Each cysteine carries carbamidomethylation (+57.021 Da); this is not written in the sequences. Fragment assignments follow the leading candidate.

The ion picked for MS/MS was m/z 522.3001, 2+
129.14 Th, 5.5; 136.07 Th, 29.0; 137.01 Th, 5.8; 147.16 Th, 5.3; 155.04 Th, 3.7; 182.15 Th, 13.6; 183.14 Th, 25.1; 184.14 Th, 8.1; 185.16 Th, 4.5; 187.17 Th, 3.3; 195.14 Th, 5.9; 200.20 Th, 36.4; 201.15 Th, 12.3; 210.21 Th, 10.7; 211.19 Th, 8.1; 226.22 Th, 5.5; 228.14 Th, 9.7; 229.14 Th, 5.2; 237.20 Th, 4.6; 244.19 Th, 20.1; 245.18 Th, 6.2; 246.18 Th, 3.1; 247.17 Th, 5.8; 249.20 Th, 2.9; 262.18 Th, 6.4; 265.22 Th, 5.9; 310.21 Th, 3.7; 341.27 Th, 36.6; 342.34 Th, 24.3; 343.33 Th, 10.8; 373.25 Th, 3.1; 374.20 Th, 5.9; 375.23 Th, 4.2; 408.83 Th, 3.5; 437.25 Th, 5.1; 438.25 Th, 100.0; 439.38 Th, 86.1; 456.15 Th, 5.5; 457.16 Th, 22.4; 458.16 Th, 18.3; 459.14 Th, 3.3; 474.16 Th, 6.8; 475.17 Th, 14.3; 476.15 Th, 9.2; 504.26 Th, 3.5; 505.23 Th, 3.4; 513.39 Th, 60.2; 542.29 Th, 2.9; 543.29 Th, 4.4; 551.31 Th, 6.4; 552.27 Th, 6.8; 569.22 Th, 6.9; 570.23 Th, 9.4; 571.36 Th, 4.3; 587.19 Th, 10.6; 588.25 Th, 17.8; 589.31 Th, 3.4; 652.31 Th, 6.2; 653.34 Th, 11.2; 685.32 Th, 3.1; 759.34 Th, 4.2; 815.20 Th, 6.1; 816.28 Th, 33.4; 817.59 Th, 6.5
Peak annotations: {"y1-H2O": 129.14, "y1": 147.16, "a2": 200.20, "b2-H2O": 210.21, "y2-H2O": 226.22, "b2": 228.14, "y2": 244.19, "y4-H2O": 438.25, "b6-H2O": 570.23, "b6": 588.25, "b6 M+1": 589.31, "y8": 816.28}
Candidate sequences: {"INGM[Oxidation]VGLVPK": "99%"}
Formula: C46H82N12O13S
Precursor neutral mass: 1042.586 Da
Residues whose order the peaks leave open: I1-N2, G3-G6, L7-V8

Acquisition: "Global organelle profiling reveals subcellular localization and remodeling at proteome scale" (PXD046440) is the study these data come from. Species listed for the study: Homo sapiens and Human coronavirus OC43. Experimental condition: strain: HEK293; material: cells. Peptides were generated by digestion with trypsin. Fragmentation was carried out by HCD, with Orbitrap Fusion Lumos as the instrument. Low-resolution MS/MS; allow 0.5 m/z on fragment masses.